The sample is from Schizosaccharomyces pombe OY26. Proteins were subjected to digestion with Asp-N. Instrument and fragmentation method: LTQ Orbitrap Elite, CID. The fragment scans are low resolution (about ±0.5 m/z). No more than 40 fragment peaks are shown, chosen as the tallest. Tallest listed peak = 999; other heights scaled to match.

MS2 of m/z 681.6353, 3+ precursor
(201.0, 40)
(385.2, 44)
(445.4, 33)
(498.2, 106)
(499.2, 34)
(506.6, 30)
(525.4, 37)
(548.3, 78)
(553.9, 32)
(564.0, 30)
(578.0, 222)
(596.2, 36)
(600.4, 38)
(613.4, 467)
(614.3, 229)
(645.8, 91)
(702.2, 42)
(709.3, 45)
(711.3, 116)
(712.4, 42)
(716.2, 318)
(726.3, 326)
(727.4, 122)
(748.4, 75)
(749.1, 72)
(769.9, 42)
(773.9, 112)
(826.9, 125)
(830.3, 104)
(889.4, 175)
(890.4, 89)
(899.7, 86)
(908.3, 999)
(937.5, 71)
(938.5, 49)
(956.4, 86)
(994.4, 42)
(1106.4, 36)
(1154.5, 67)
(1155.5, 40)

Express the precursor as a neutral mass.
2041.884 Da, from (m/z − 1.00728) × 3.

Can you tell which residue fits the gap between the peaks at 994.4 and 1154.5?
The match is cysteine (C) with carbamidomethylation: gap 160.1, residue mass 160.0.

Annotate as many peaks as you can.
  385.2 y3
  498.2 y4
  613.4 y5
  726.3 y6
  889.4 y7
  445.4 y7^2
  525.4 y8^2
  1106.4 y9
  553.9 y9^2
  748.4 y12^2
  908.3 y14^2
  548.3 b4
  711.3 b5
  937.5 b7
  994.4 b8
  1154.5 b9
  578.0 b9^2
  716.2 b11^2
  830.3 b13^2
  956.4 b15^2
  596.2 y5-17
  709.3 y6-17
  201.0 a2
  499.2 y4+i
  614.3 y5+i
  712.4 b5+i
  727.4 y6+i
  890.4 y7+i
  938.5 b7+i
  1155.5 b9+i

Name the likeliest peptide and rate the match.
DIYRYPEGC[Carbamidomethyl]YLDIDHN, probability 0.99

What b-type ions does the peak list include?
b4, b5, b7, b8, b9, b11, b13 and b15.

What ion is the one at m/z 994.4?
m/z 994.4 = b8; the first 8 residues (DIYRYPEG), charge 1+.